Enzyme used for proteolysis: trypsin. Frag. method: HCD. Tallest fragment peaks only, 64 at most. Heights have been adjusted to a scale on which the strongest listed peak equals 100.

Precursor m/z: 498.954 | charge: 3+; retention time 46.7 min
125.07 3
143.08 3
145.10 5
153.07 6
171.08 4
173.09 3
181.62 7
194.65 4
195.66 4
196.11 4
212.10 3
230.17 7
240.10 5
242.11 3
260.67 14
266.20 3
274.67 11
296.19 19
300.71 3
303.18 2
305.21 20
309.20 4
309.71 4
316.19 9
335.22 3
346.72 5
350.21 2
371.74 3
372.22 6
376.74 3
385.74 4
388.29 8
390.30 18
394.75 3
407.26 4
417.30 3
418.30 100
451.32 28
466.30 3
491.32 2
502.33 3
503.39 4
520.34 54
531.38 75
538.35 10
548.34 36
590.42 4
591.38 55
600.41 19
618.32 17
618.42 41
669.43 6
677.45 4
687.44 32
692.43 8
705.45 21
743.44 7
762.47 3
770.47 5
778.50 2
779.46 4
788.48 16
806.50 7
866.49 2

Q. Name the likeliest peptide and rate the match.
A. [TMTpro]-ILSSTAS[Phospho]K[TMTpro]
Match confidence: 0.99

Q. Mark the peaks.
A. 418.30 = b1 | 531.38 = b2 | 591.38 = y3-H3PO4 | 520.34 = y2-H3PO4 | 618.42 = b3 | 687.44 = b4-H2O | 451.32 = y1 | 705.45 = b4 | 305.21 = cleaved tag | 600.41 = b3-H2O | 296.19 = y3-H3PO4++ | 390.30 = a1 | 618.32 = y2 | 788.48 = b5-H2O | 260.67 = y2-H3PO4++ | 692.43 = y4-H3PO4 | 806.50 = b5 | 346.72 = y4-H3PO4++ | 145.10 = internal TA-CO | 590.42 = a3 | 677.45 = a4 | 779.46 = y5-H3PO4 | 503.39 = a2 | 173.09 = internal TA | 466.30 = prec-H3PO4+++ | 866.49 = y6-H3PO4 | 778.50 = a5

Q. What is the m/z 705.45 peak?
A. m/z 705.45 is labelled b4, which refers to the first 4 residues (ILSS), charge 1+.

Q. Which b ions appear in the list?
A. b1, b2, b3, b4 and b5.